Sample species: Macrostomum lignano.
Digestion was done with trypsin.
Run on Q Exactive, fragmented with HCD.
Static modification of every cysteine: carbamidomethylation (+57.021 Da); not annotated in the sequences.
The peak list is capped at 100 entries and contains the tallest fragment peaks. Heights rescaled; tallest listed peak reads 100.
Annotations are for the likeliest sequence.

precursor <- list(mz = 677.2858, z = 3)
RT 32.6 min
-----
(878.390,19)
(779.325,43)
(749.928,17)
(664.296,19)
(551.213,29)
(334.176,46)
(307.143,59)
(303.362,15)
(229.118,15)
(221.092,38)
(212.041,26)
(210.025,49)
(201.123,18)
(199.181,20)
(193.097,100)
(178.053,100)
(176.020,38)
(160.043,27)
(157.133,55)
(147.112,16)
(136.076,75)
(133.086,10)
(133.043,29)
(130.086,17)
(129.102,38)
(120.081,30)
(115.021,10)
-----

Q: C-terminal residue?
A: Lysine, i.e. K.

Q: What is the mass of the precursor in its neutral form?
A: 2028.836 Da, found by subtracting 1.00728 from the m/z and multiplying the difference by 3.

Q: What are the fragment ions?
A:
  147.112 y1
  307.143 y2
  551.213 y4
  664.296 y5
  779.325 y6
  221.092 b2
  334.176 b3
  878.390 b8
  129.102 y1-H2O
  130.086 y1-NH3
  193.097 a2
  201.123 int LD-CO
  229.118 int LD
  133.043 imm(C(cam))
  136.076 imm(Y)

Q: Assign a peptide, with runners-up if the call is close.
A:
#1 GYILDSDNNCVDIDECK [almost certain, 99%]

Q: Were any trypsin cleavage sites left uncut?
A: Missed cleavages: none.